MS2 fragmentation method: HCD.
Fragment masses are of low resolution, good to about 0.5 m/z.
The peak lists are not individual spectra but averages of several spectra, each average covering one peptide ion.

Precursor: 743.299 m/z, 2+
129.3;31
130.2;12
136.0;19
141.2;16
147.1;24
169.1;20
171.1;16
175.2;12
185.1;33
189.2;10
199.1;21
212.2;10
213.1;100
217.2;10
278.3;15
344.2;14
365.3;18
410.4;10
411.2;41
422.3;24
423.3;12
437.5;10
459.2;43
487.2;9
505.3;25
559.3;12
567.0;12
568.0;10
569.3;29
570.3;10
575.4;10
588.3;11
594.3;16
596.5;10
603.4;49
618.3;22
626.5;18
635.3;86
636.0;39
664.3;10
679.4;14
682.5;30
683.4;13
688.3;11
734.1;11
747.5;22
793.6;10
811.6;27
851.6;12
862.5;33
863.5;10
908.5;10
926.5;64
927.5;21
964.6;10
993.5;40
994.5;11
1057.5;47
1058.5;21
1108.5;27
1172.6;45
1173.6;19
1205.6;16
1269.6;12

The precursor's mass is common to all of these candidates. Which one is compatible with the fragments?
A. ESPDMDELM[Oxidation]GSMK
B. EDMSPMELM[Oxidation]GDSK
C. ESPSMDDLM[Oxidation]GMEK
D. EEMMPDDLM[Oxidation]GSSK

A. Matches (b and y ions) = 13 for A, 2 for B, 5 for C and 3 for D.

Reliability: 99%
Fragment ions: 147.1 [y1+] | 189.2 [a2+] | 199.1 [b2-H2O+] | 217.2 [b2+] | 278.3 [y2+] | 365.3 [y3+] | 411.2 [b4-H2O+] | 422.3 [y4+] | 569.3 [y5+] | 570.3 [y5+ iso1] | 635.3 [y11++] | 682.5 [y6+] | 683.4 [y6+ iso1] | 811.6 [y7+] | 908.5 [y8-H2O+] | 926.5 [y8+] | 927.5 [y8+ iso1] | 1057.5 [y9+] | 1058.5 [y9+ iso1] | 1172.6 [y10+] | 1173.6 [y10+ iso1] | 1269.6 [y11+]